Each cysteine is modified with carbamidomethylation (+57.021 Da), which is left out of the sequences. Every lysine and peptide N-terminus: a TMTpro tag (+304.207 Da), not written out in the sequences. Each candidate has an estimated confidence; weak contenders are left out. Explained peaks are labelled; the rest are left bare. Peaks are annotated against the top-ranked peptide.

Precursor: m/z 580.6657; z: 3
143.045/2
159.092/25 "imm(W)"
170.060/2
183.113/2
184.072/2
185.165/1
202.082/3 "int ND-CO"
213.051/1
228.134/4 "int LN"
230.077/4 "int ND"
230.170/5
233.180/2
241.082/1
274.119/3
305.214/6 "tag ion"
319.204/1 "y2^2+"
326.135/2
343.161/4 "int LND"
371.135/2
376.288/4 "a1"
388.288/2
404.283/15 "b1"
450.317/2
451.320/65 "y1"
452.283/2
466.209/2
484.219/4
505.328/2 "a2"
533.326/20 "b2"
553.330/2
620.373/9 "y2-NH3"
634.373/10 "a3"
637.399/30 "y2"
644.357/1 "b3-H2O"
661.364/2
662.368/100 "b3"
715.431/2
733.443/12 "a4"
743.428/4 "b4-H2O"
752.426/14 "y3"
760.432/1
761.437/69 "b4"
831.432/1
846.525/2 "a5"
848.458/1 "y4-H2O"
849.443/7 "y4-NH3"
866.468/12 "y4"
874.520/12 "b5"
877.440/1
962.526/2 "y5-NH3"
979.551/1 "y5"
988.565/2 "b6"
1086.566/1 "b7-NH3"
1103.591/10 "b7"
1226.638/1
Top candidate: VEEVLNDWK
Certainty: high
Alternative assignments: none close
Calculated monoisotopic mass: 1738.9751 Da | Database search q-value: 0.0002 | Protein: Rab3 GTPase-activating protein catalytic subunit (Rab3gap1, F1LP59) | Position in protein: 56-64 | Residues the ladder does not order: none

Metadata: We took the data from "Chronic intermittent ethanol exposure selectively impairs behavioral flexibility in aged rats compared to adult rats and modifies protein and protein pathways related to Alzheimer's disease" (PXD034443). Source species: Rattus norvegicus. Sample conditions: material: hippocampus; time: young adult (8 weeks old at start); tmt mix: ethanol gavage and water gavage rats; fraction: 1. The proteins were cleaved with trypsin. Which instrument? Q Exactive HF.